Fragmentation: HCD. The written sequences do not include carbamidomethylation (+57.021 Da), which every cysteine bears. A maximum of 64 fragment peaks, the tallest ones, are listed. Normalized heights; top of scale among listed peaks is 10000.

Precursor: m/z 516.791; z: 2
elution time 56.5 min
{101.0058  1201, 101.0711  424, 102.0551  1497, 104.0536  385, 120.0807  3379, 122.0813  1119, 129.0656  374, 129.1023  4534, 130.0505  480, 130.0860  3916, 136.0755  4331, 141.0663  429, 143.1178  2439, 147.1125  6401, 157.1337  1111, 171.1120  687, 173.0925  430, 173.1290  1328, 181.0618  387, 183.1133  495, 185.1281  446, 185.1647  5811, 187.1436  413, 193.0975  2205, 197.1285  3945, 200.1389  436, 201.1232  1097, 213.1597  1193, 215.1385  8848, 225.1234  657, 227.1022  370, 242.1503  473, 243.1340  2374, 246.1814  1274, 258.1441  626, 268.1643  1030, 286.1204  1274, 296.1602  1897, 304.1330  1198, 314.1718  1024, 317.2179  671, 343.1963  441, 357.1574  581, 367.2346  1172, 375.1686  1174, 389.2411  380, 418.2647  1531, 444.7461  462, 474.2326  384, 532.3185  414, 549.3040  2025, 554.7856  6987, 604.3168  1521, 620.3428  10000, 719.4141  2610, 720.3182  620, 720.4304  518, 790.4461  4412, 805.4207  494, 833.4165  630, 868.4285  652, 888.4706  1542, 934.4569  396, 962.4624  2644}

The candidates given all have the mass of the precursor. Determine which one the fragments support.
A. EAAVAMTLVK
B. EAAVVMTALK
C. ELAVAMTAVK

C fits best. Looking at matched b and y ions, we get 2 for A, 1 for B and 10 for C.

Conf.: 99%
Annotation:
  147.1125 y1
  246.1814 y2
  317.2179 y3
  418.2647 y4
  549.3040 y5
  620.3428 y6
  719.4141 y7
  790.4461 y8
  243.1340 b2
  314.1718 b3
  129.1023 y1-H2O
  130.0860 y1-NH3
  225.1234 b2-H2O
  296.1602 b3-H2O
  102.0551 a1
  215.1385 a2
  143.1178 int(AV-CO)
  157.1337 int(LA-CO)
  171.1120 int(AV)
  173.0925 int(TA)
  185.1281 int(LA)
  242.1503 int(AVA)
  286.1204 int(AMT-H2O)
  304.1330 int(AMT)
  375.1686 int(AMTA)
  104.0536 M immonium